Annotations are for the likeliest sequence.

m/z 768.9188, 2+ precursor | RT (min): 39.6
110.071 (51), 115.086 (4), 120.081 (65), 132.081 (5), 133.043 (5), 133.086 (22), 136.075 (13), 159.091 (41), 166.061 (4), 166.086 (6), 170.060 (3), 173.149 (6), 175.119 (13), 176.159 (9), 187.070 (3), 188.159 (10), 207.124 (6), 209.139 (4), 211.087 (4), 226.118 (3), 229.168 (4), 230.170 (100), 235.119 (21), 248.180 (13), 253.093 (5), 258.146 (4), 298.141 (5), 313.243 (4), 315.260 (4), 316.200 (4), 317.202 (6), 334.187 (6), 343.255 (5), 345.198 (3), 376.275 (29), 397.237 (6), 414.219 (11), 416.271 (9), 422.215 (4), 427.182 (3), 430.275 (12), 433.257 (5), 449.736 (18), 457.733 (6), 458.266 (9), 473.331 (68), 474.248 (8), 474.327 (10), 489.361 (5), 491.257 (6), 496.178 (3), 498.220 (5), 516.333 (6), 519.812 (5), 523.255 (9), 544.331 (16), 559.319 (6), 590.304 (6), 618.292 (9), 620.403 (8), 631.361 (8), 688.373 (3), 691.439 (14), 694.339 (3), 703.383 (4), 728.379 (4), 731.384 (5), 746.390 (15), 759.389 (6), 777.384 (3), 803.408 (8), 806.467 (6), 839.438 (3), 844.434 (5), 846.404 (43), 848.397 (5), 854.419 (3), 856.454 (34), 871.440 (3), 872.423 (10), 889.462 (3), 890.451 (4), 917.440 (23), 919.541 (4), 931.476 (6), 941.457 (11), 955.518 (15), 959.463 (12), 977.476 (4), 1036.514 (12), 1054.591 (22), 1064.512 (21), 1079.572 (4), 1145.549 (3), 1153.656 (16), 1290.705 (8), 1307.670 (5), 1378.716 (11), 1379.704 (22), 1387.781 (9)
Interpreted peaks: whole tag at 230.170, y2 at 473.331, imm F at 120.081, b5 at 846.404, y1 at 376.275, b6 at 917.440, b7 at 1064.512, y4 at 691.439, a2 at 430.275, a7 at 1036.514, b3 at 618.292, b2 at 458.266, y3 at 620.403, a3 at 590.304, y5 at 806.467, imm C(cam) at 133.043, b4 at 731.384, y6 at 919.541, a4 at 703.383, y7 at 1079.572
Match: (tmt)-PMC(cam)LDAFPK(tmt)
Match confidence: 0.99
Mods: a TMT 6/10/11-plex tag on the N-terminus, carbamidomethylation on C3 and a TMT 6/10/11-plex tag on K9
Error: -1.0 ppm
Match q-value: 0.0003
From protein: Glutathione S-transferase class-mu 26 kDa isozyme (P08515)
Residues: 167-175
Measured neutral mass: 1535.823 Da

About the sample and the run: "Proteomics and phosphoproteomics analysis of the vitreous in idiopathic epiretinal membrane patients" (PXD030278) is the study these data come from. Material from Homo sapiens was analysed. The sample: material: vitreous humor. Cleaved with trypsin. The instrument in this experiment was Orbitrap Exploris 480; ions were fragmented by HCD.